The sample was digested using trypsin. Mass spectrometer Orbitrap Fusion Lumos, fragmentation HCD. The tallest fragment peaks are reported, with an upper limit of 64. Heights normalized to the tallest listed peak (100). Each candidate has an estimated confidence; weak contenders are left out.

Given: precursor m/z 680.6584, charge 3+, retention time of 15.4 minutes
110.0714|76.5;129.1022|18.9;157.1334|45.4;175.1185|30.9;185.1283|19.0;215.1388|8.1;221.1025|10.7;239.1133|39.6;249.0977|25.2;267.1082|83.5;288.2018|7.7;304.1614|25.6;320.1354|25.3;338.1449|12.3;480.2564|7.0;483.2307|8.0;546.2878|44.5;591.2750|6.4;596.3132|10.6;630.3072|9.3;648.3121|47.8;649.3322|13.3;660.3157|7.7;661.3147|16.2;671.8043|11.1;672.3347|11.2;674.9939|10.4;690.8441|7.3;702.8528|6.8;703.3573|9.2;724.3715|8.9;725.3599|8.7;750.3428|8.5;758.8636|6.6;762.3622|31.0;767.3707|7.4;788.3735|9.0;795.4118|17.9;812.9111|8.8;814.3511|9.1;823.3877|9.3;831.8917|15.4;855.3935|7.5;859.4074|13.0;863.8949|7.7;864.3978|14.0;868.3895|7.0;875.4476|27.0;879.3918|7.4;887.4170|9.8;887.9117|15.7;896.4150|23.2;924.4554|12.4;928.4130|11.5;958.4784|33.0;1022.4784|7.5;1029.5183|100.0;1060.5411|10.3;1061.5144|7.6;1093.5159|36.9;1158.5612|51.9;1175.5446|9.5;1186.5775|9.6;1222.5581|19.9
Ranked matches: {"ALEEETKNHEAQIQD[Dehydrated]M[Oxidation]R": "tentative"}
Observed mass: 2038.953 Da
Interpreted peaks:
| m/z | ion |
|---|---|
| 110.0714 | imm H |
| 157.1334 | a2 |
| 175.1185 | y1 |
| 896.4150 | y15-CH4SO²⁺ |
| 185.1283 | b2 |
| 795.4118 | y7-CH4SO |
| 831.8917 | y14-CH4SO²⁺ |
| 864.3978 | y14²⁺ 13C |
| 859.4074 | y7 |
| 924.4554 | y8-CH4SO |
| 928.4130 | y15²⁺ |
| 596.3132 | y5-CH4SO |
| 788.3735 | y6 |
| 724.3715 | y6-CH4SO |
| 483.2307 | y4-CH4SO |
| 863.8949 | y14²⁺ |
| 660.3157 | y5 |
| 1061.5144 | y9-CH4SO |
| 591.2750 | b10²⁺ |